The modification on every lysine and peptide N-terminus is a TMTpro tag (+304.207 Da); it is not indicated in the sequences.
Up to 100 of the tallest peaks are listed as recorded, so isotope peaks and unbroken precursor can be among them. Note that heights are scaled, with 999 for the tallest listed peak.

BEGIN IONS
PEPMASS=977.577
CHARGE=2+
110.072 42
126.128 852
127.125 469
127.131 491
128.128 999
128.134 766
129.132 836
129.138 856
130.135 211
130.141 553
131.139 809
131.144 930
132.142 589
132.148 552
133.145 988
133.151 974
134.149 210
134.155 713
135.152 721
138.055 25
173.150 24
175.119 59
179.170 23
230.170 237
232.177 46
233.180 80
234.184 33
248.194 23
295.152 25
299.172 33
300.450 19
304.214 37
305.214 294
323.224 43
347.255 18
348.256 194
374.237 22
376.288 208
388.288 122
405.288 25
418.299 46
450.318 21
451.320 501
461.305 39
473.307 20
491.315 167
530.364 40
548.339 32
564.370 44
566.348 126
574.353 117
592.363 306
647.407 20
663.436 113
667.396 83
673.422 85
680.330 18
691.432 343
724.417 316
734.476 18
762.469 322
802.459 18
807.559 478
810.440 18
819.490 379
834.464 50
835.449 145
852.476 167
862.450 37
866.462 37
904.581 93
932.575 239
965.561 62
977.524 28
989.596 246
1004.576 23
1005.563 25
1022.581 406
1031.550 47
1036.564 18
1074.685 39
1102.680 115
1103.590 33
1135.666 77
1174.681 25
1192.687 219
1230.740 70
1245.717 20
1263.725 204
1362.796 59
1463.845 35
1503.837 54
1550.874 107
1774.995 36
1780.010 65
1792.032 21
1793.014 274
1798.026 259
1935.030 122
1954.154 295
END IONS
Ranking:
  VSTVAGIGIQGTDK (confident, 99%)
PTMs: only the fixed ones; Formula: C73[13C]14H150N18[15N]4O27; Monoisotopic mass: 1953.1392 Da; Matched intensity: 87%; From protein: NHL repeat-containing protein 2 (NHLRC2, Q8NBF2); Stretches of unproven order: none
Fragment matches: 451.320 y1 +K, 566.348 y2 +D, 667.396 y3 +T, 724.417 y4 +G, 852.476 y5 +Q, 965.561 y6 +I, 1022.581 y7 +G, 1135.666 y8 +I, 1192.687 y9 +G, 1263.725 y10 +A, 1362.796 y11 +V, 1463.845 y12 +T, 1550.874 y13 +S, 491.315 b2 +VS, 592.363 b3 +T, 691.432 b4 +V, 762.469 b5 +A, 819.490 b6 +G, 932.575 b7 +I, 989.596 b8 +G, 1102.680 b9 +I, 1230.740 b10 +Q, 1503.837 b13 +GTD, 548.339 y2-18, 834.464 y5-18, 835.449 y5-17, 1004.576 y7-18, 1005.563 y7-17, 1174.681 y9-18, 1245.717 y10-18, 473.307 b2-18, 574.353 b3-18, 673.422 b4-18, 376.288 a1, 564.370 a3, 663.436 a4, 734.476 a5, 904.581 a7, 1074.685 a9, 1954.154 precursor, 299.172 int GIQ, 305.214 intact tag, 126.128 reporter ion, 127.125 reporter ion, 127.131 reporter ion, 128.128 reporter ion, 128.134 reporter ion, 129.132 reporter ion, 129.138 reporter ion, 130.135 reporter ion, 130.141 reporter ion, 131.139 reporter ion, 131.144 reporter ion, 132.142 reporter ion, 132.148 reporter ion, 133.145 reporter ion, 133.151 reporter ion, 134.149 reporter ion, 134.155 reporter ion, 135.152 reporter ion

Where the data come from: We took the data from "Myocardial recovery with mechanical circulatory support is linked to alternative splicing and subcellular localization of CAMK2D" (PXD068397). Sample origin: Homo sapiens. enzyme=trypsin. Analysis was carried out on Q Exactive HF-X. Where isotope peaks gave a fragment's charge, it was converted to its singly charged m/z.